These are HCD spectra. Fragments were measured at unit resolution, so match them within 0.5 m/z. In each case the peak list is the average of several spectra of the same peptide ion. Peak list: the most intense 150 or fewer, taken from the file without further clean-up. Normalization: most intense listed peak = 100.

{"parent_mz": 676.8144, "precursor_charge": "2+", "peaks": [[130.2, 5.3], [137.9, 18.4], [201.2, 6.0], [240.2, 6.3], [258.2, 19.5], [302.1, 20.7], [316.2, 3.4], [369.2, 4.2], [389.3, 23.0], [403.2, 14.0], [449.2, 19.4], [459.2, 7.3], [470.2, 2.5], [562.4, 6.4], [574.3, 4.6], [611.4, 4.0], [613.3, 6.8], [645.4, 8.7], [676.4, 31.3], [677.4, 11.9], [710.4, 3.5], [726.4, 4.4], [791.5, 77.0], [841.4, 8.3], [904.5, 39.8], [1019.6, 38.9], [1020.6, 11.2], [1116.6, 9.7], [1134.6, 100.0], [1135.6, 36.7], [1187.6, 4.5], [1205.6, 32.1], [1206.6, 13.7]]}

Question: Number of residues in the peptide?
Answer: Length: 12 residues.

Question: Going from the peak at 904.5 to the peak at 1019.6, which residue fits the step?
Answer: The step is 115.1; aspartate (D) has residue mass 115.0 and matches it.

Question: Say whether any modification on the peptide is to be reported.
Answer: None to report.

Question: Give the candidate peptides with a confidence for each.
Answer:
- FADDLDDATIEK - almost certain

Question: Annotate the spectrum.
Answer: 130.2 [y1-NH3] | 201.2 [b2-H2O] | 258.2 [y2-H2O] | 316.2 [b3-H2O] | 389.3 [y3] | 449.2 [b4] | 562.4 [b5] | 791.5 [y7] | 904.5 [y8] | 1019.6 [y9] | 1020.6 [y9 13C] | 1116.6 [y10-H2O] | 1134.6 [y10] | 1135.6 [y10 13C] | 1187.6 [y11-H2O] | 1205.6 [y11] | 1206.6 [b11]